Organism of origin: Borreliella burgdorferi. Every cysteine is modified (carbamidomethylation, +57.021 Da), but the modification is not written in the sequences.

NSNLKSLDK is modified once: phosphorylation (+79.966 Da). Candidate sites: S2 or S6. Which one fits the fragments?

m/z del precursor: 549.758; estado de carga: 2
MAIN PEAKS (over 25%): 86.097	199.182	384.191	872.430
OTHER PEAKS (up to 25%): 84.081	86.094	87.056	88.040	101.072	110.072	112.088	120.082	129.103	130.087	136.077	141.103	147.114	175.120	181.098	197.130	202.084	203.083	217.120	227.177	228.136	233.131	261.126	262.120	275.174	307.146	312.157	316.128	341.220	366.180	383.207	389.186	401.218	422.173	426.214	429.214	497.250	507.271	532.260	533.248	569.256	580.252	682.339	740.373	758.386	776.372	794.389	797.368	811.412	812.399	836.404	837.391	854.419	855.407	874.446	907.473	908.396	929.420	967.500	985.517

ion(s): b2 at 202.084, b3 at 316.128 and b4 at 429.214 | fits: S6 | does not fit: S2. The location is S6: NSNLKS(+79.97)LDK.

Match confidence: almost certain, 99%
Annotation:
- immonium K-NH3, 84.081
- immonium L/I, 86.097
- a1, 87.056
- immonium D, 88.040
- y1-H2O, 129.103
- y1-NH3, 130.087
- y1, 147.114
- b2, 202.084
- b2 13C, 203.083
- b3, 316.128
- y6-H2O^2, 383.207
- a4, 401.218
- b4, 429.214
- b7, 837.391